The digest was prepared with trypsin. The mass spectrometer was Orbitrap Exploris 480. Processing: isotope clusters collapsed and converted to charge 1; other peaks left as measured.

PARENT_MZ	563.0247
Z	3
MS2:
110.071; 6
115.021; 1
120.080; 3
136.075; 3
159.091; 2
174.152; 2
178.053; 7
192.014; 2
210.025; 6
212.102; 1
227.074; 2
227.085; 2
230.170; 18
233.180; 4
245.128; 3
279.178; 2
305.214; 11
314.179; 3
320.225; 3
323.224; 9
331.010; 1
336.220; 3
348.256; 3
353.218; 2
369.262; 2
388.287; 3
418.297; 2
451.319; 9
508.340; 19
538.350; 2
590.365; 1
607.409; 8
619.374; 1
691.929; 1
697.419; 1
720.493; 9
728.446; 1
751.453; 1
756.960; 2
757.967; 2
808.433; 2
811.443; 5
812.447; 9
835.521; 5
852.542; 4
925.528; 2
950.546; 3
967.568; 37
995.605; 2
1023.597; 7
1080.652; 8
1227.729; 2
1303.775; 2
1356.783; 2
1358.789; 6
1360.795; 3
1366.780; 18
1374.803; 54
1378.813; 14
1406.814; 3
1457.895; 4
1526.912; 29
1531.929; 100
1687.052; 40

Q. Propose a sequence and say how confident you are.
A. (+304.21)-K(+304.21)DDIVGK(+304.21), 0.99

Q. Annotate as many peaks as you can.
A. 1687.052 precursor, 967.568 b3, 508.340 y2, 305.214 whole tag, 720.493 y4, 451.319 y1, 607.409 y3, 1080.652 b4, 835.521 y5, 852.542 b2, 950.546 y6, 369.262 b1 2+, 279.178 y5 3+, 590.365 b5 2+